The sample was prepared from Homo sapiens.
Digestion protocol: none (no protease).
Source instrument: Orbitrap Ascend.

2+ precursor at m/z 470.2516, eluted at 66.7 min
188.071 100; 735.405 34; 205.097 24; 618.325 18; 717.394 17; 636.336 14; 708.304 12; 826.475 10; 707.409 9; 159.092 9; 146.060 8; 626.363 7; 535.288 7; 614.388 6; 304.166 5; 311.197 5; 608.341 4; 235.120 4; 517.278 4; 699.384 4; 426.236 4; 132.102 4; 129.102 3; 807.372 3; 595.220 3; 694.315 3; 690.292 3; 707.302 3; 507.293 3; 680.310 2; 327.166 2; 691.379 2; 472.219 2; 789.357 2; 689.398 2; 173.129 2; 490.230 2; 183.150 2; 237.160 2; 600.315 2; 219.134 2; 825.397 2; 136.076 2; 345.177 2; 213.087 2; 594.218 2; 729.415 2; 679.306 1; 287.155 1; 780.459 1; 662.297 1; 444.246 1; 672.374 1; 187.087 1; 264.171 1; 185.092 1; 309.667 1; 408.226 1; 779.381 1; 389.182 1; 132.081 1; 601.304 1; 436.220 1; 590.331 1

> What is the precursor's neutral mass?
It is 938.489 Da, since (m/z − 1.00728) × 2 gives that value.

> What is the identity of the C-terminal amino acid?
Tryptophan, symbol W.

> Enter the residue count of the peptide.
Its length is 8 residues.

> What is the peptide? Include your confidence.
KYGSVTVW [0.99]

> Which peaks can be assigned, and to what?
205.097  y1 +W
304.166  y2 +V
436.220  b4
535.288  b5 +V
636.336  b6 +T
735.405  b7 +V
187.087  y1-H2O
517.278  b5-H2O
618.325  b6-H2O
309.667  b6-H2O^2
717.394  b7-H2O
264.171  a2
408.226  a4
507.293  a5
608.341  a6
707.409  a7
345.177  int GSVT
136.076  immonium Y
159.092  immonium W

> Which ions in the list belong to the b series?
b4, b5, b6 and b7.

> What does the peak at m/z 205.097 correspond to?
The ion y1 gives the peak at m/z 205.097; it corresponds to the last residue (W), charge 1+.